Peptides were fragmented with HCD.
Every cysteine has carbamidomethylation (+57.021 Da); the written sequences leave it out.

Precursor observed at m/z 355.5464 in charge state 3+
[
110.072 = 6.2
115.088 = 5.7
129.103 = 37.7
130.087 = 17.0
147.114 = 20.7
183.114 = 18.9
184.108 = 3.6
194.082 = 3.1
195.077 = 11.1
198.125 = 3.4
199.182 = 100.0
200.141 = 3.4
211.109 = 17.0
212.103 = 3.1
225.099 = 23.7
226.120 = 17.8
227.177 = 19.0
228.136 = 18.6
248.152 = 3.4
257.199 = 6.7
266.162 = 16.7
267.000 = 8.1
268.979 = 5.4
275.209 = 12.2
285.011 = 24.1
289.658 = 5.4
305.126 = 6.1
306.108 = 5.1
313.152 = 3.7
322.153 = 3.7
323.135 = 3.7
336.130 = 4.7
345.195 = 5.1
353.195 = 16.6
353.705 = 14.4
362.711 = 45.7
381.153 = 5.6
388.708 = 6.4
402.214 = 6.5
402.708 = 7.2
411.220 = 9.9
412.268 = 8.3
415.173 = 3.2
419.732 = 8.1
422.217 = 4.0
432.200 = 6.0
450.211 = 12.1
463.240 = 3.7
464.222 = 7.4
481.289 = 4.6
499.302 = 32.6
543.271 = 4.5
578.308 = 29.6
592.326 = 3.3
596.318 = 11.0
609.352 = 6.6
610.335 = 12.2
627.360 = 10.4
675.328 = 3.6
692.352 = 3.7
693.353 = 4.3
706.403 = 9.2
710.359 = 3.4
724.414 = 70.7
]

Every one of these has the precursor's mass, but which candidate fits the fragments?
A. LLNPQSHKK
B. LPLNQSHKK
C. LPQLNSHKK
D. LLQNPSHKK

A - LLNPQSHKK. Matched b and y ions stand at 9 for A, 5 for B, 4 for C and 6 for D.

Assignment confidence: 99%
Peak labels: 199.182 is a2 | 724.414 is y6 | 362.711 is y6 2+ | 129.103 is y1-H2O | 499.302 is y4 | 578.308 is int(PQSHK) | 225.099 is int(SH) | 147.114 is y1 | 227.177 is b2 | 228.136 is int(LN) | 226.120 is int(PQ) | 130.087 is y1-NH3 | 266.162 is int(HK) | 353.195 is int(SHK) | 353.705 is y6-H2O 2+ | 610.335 is y5-NH3 | 275.209 is y2 | 450.211 is int(PQSH) | 627.360 is y5 | 411.220 is y7-NH3 2+ | 706.403 is y6-H2O | 412.268 is y3 | 419.732 is y7 2+ | 257.199 is y2-H2O | 609.352 is y5-H2O | 110.072 is imm(H) | 481.289 is y4-H2O | 313.152 is int(PQS) | 184.108 is int(NP-CO) | 198.125 is y3-NH3 2+ | 200.141 is int(LN-CO) | 212.103 is int(NP)